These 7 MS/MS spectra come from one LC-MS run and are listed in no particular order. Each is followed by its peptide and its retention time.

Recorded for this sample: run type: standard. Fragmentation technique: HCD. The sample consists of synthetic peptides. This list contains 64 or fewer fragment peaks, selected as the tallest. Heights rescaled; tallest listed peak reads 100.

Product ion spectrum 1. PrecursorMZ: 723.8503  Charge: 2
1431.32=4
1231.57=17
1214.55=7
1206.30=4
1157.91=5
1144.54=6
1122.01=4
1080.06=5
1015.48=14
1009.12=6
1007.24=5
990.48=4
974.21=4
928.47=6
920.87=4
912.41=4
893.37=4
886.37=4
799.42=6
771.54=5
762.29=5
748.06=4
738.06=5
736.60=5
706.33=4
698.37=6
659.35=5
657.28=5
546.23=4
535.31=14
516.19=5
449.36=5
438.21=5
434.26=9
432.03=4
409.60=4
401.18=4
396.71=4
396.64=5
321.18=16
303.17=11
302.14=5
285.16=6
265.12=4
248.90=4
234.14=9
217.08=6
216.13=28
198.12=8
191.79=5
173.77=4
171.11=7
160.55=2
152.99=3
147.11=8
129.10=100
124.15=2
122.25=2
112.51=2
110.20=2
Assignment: SKSESETYTLSSK (confidence 0.99)
Ion assignments:
  147.11 y1
  234.14 y2
  321.18 y3
  434.26 y4
  535.31 y5
  698.37 y6
  799.42 y7
  928.47 y8
  1015.48 y9
  1144.54 y10
  1231.57 y11
  216.13 b2
  303.17 b3
  912.41 b8
  129.10 y1-H2O
  1214.55 y11-NH3
  198.12 b2-H2O
  285.16 b3-H2O
tR = 18.1 min

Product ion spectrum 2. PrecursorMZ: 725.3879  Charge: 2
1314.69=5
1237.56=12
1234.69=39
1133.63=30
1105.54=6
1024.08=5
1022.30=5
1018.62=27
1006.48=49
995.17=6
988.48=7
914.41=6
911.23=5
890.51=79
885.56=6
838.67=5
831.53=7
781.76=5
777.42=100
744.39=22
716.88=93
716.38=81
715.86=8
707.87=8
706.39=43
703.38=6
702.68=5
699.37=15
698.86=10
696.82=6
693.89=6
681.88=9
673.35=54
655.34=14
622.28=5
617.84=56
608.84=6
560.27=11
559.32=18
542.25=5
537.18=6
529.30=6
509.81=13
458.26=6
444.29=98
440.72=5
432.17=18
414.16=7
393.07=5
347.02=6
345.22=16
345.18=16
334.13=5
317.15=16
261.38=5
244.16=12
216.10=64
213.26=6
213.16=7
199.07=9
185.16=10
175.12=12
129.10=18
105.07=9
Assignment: SQTDKLAFDVGLR (confidence 0.99)
Ion assignments:
  175.12 y1
  345.22 y3
  444.29 y4
  559.32 y5
  706.39 y6
  777.42 y7
  890.51 y8
  1018.62 y9
  509.81 y9^2
  1133.63 y10
  1234.69 y11
  617.84 y11^2
  681.88 y12^2
  216.10 b2
  317.15 b3
  432.17 b4
  560.27 b5
  673.35 b6
  744.39 b7
  1006.48 b9
  1105.54 b10
  608.84 y11-H2O^2
  199.07 b2-NH3
  414.16 b4-H2O
  542.25 b5-H2O
  655.34 b6-H2O
  988.48 b9-H2O
  716.38 parent-H2O^2
  716.88 parent-NH3^2
  345.18 int TDK
  458.26 int TDKL
tR = 37.9 min

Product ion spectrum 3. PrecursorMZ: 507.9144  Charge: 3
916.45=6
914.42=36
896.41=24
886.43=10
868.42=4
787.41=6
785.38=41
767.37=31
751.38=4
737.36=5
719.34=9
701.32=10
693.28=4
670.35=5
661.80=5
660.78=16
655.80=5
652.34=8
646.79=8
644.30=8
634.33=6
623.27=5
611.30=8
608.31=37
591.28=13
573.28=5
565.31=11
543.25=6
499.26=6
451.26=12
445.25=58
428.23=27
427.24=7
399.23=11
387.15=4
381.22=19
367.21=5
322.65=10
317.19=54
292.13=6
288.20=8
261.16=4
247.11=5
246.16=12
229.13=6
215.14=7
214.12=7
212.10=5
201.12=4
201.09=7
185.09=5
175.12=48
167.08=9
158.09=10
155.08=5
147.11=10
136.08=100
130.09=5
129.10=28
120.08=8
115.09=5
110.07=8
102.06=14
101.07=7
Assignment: ELRPSSDEYQAAR (confidence 0.99)
Ion assignments:
  175.12 y1
  246.16 y2
  317.19 y3
  445.25 y4
  608.31 y5
  737.36 y6
  399.23 b3
  670.35 b6
  785.38 b7
  914.42 b8
  158.09 y1-NH3
  229.13 y2-NH3
  427.24 y4-H2O
  428.23 y4-NH3
  719.34 y6-H2O
  381.22 b3-H2O
  565.31 b5-H2O
  652.34 b6-H2O
  767.37 b7-H2O
  896.41 b8-H2O
  102.06 a1
  215.14 a2
  886.43 a8
  167.08 int PS-H2O
  185.09 int PS
  292.13 int YQ
  387.15 int PSSD
  101.07 Q immonium
  136.08 Y immonium
tR = 18.8 min

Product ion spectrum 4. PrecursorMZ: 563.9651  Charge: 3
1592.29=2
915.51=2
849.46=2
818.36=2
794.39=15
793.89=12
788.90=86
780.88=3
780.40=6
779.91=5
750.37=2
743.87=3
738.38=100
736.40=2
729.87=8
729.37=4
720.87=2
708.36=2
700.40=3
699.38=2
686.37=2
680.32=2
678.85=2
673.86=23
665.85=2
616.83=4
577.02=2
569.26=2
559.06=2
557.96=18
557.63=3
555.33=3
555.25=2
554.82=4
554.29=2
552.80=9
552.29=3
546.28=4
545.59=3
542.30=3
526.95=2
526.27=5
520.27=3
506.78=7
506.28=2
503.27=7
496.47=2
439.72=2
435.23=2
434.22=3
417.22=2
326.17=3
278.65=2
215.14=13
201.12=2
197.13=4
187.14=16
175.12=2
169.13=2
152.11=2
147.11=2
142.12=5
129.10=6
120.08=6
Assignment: LTENQVRVWFQNR (confidence 0.99)
Ion assignments:
  175.12 y1
  417.22 y3
  750.37 y5
  503.27 y7^2
  552.80 y8^2
  616.83 y9^2
  673.86 y10^2
  738.38 y11^2
  788.90 y12^2
  526.27 y12^3
  215.14 b2
  546.28 y4-H2O
  729.37 y11-H2O^2
  729.87 y11-NH3^2
  779.91 y12-H2O^2
  780.40 y12-NH3^2
  197.13 b2-H2O
  326.17 b3-H2O
  569.26 b5-NH3
  187.14 a2
  557.96 parent-H2O^3
  120.08 F immonium
tR = 38.6 min

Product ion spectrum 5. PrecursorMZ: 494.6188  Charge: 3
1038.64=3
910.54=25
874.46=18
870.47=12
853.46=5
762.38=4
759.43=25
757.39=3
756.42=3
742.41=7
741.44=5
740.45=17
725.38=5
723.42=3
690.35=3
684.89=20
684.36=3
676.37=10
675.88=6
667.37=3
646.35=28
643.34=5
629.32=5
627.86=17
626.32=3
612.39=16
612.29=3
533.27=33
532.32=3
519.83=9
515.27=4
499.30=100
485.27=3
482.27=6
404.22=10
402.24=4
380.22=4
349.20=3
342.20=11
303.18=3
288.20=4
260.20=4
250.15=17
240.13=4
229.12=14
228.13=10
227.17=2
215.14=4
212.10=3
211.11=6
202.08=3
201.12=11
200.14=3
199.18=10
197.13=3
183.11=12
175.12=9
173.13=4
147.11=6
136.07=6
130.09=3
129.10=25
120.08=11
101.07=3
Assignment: LNSEKGIQIPNLR (confidence 0.99)
Ion assignments:
  175.12 y1
  288.20 y2
  402.24 y3
  499.30 y4
  250.15 y4^2
  612.39 y5
  740.45 y6
  910.54 y8
  1038.64 y9
  519.83 y9^2
  627.86 y11^2
  684.89 y12^2
  228.13 b2
  629.32 b6
  742.41 b7
  870.47 b8
  482.27 y4-NH3
  723.42 y6-NH3
  675.88 y12-H2O^2
  676.37 y12-NH3^2
  211.11 b2-NH3
  725.38 b7-NH3
  200.14 a2
  202.08 int NS
  212.10 int PN
  101.07 Q immonium
tR = 34.8 min

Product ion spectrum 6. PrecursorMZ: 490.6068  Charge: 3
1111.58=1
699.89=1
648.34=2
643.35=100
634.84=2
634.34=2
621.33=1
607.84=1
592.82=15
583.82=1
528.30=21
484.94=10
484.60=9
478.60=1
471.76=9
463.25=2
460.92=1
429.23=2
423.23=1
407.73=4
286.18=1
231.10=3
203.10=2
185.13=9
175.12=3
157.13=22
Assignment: AITELQSPALRDR (confidence 0.99)
Ion assignments:
  175.12 y1
  407.73 y7^2
  471.76 y8^2
  592.82 y10^2
  643.35 y11^2
  429.23 y11^3
  699.89 y12^2
  185.13 b2
  286.18 b3
  528.30 b5
  463.25 y8-NH3^2
  583.82 y10-H2O^2
  634.34 y11-H2O^2
  634.84 y11-NH3^2
  157.13 a2
  484.60 parent-H2O^3
  203.10 int TE-CO
  231.10 int TE
  484.94 parent-H2O^3 iso1
tR = 29.2 min

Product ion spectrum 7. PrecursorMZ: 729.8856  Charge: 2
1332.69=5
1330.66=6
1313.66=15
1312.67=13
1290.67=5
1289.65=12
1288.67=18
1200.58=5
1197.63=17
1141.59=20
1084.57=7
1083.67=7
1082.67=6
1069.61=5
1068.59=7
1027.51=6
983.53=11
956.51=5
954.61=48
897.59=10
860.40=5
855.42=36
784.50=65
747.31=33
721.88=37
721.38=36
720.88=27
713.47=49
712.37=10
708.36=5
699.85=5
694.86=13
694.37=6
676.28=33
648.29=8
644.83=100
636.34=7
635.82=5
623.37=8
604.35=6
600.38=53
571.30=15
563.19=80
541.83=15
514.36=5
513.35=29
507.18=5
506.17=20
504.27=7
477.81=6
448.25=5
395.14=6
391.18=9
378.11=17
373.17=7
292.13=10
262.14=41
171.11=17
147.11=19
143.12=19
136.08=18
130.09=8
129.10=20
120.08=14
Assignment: AVFGTKGFFLEDK (confidence 0.99)
Ion assignments:
  147.11 y1
  262.14 y2
  391.18 y3
  504.27 y4
  855.42 y7
  983.53 y8
  1084.57 y9
  1141.59 y10
  571.30 y10^2
  1288.67 y11
  644.83 y11^2
  694.37 y12^2
  171.11 b2
  604.35 b6
  1068.59 b10
  1197.63 b11
  1312.67 b12
  129.10 y1-H2O
  130.09 y1-NH3
  373.17 y3-H2O
  635.82 y11-H2O^2
  143.12 a2
  720.88 parent-H2O^2
  721.38 parent-NH3^2
  120.08 F immonium
  721.88 parent-NH3^2 iso1
  1313.66 b12 iso1
tR = 41.6 min